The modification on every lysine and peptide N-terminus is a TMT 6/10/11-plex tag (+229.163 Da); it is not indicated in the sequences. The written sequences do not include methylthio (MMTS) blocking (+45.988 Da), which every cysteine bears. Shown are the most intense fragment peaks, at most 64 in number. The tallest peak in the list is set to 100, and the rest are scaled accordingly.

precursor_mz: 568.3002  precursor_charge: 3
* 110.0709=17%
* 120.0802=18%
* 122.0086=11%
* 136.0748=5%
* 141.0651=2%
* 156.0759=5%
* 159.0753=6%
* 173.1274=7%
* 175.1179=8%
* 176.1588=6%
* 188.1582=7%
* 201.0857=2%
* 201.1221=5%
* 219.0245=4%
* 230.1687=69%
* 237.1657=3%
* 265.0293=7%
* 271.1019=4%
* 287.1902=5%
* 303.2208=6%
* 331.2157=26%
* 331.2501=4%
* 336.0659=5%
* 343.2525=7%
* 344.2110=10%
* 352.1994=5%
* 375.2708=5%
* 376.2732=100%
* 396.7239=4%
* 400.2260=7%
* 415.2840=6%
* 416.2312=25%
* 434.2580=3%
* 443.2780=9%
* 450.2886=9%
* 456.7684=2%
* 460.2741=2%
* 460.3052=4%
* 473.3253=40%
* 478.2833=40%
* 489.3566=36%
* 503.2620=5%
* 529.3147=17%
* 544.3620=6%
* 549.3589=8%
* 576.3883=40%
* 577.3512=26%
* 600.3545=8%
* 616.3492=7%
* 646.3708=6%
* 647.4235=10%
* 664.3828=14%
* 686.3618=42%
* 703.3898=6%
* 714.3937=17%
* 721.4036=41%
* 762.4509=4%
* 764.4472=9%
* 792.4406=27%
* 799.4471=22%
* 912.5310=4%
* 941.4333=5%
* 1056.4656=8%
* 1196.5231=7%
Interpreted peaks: 376.27 = y1, 489.36 = y2, 576.39 = y3, 647.42 = y4, 762.45 = y5, 331.22 = b1, 478.28 = b2, 577.35 = b3, 664.38 = b4, 721.40 = b5, 792.44 = b6, 941.43 = b7, 1056.47 = b8, 460.27 = b2-H2O, 646.37 = b4-H2O, 703.39 = b5-H2O, 1196.52 = b10-H2O, 303.22 = a1, 450.29 = a2, 549.36 = a3, 764.45 = a6, 141.07 = internal-AS-H2O, 159.08 = internal-AS, 173.13 = internal-SI-CO, 201.12 = internal-SI, 265.03 = internal-CD, 336.07 = internal-ACD, 120.08 = immonium F, 230.17 = intact tag
ID: TFVSGACDASIK
Probability: 0.99
Other candidates: n/a
Modifications: only the fixed ones
Elemental formula: C68[13C]8H125N15[15N]2O22S2
Precursor error: -2.8 ppm
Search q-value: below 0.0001
Precursor neutral mass: 1701.879 Da
Stretches of unproven order: none

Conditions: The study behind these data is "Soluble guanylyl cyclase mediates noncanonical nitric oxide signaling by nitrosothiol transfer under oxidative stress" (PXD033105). Species in the dataset: Mus musculus and Rattus norvegicus. The digest was prepared with trypsin. The spectra were recorded on Q Exactive HF.